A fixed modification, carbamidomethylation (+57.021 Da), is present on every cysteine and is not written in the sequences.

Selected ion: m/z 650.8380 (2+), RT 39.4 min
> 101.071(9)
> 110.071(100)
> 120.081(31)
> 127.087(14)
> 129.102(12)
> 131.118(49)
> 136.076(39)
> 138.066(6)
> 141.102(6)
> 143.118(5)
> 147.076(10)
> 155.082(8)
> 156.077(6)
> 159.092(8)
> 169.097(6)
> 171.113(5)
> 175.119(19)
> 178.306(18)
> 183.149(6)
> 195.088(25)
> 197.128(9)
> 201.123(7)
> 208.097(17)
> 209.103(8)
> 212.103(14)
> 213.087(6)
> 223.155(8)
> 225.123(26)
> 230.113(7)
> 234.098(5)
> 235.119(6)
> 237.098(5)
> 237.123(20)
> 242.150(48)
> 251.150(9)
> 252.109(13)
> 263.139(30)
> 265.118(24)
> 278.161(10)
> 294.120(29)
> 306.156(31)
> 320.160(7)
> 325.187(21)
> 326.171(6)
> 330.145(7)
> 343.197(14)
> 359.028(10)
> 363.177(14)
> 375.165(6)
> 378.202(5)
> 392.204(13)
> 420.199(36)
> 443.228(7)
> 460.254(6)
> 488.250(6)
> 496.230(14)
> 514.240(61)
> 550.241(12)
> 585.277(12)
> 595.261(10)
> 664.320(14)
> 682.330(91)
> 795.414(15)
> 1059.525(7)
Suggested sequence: LQTYIPAHGGPF - high, 99%
Molecular formula: C62H89N15O16
Theoretical neutral mass: 1299.6612 Da
Mass error: +0.2 ppm
Share of listed intensity explained: 68%
Backbone bonds with an ion: 8 of 11
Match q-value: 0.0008
Species: Scylla paramamosain
Order taken from the database: L1-Q2, H8-G9, P11-F12
Peak annotations:
110.071 → imm H
682.330 → y7
514.240 → y5
242.150 → b2
136.076 → imm Y
420.199 → int(PAHGG)
306.156 → int(PAH)
120.081 → imm F
263.139 → y2
225.123 → b2-NH3
195.088 → int(HG)
265.118 → int(TY)
325.187 → b3-H2O
237.123 → int(TY-CO)
795.414 → y8
363.177 → int(PAHG)
343.197 → b3
127.087 → int(GP-CO)
212.103 → int(GGP)
252.109 → int(HGG)
585.277 → y6
101.071 → imm Q
209.103 → int(AH)
155.082 → int(GP)
230.113 → int(QT)
320.160 → y3
1059.525 → y10
141.102 → int(PA-CO)
488.250 → b4-H2O
326.171 → b3-NH3
169.097 → int(PA)
378.202 → int(TYI)

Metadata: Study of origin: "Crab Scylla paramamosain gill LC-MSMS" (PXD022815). Organism(s): Scylla paramamosain. Protease: trypsin. MS2 spectra: HCD, acquired on Orbitrap Fusion Lumos.